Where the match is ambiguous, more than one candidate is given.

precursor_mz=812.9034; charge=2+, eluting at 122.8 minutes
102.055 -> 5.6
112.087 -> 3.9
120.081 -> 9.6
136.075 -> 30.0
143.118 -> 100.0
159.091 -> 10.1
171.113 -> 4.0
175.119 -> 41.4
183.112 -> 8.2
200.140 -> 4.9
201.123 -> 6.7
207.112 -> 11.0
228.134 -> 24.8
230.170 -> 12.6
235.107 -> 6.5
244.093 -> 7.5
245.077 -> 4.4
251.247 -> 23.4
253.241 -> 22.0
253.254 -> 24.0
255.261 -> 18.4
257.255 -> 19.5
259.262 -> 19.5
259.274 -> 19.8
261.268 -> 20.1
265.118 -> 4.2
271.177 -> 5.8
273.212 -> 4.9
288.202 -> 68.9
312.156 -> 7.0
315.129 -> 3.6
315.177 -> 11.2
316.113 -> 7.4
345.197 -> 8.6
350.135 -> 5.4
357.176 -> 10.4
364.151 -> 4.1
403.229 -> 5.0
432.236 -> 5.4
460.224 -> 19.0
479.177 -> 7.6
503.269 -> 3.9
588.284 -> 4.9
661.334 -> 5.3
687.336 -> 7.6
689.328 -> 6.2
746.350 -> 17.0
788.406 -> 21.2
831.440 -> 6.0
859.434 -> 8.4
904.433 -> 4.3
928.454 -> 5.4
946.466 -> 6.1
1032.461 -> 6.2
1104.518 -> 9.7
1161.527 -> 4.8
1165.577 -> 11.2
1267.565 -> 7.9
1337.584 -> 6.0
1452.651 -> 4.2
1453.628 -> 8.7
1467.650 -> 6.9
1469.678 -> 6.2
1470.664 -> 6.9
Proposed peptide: (+229.16)-DDAGTGLSFEDIR (confidence 0.99)
PTMs: a TMT 6/10/11-plex tag on the N-terminus | Molecular formula: C66[13C]4H110N17[15N]O26 | Precursor error: -1.3 ppm | Share of listed intensity explained: 34% | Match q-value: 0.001 | Source protein: Cytochrome P450, family 4 (MGAL_10B083443, A0A8B6D0A1) | Location: 509-521 | Taxon: Mytilus galloprovincialis | Precursor neutral mass: 1623.792 Da | Order not fixed by the main ion series: A3-G4, F9-E10
Assigned peaks:
175.119 → y1 +R
288.202 → y2 +I
403.229 → y3 +D
1165.577 → y11
345.197 → b1 +(+229.16)-D
460.224 → b2 +D
588.284 → b4 +AG
689.328 → b5 +T
746.350 → b6 +G
859.434 → b7 +L
946.466 → b8 +S
271.177 → y2-NH3
661.334 → y5-H2O
928.454 → b8-H2O
503.269 → a3
831.440 → a7
244.093 → internal DAG
364.151 → internal SFE
479.177 → internal SFED
102.055 → immonium E
112.087 → immonium R-NH3
120.081 → immonium F
230.170 → intact tag

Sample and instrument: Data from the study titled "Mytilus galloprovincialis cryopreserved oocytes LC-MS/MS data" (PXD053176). The sample material stems from Mytilus galloprovincialis. Sample conditions: material: oocytes; multiplexed conditions: seawater control, DMSO 1.5 M, ethylene glycol 1.5 M, each cryoprotectant with flash freezing or monitored slow freezing; fraction: 1. The peptides come from proteins digested with trypsin. Mass spectrometer: LTQ Orbitrap Elite.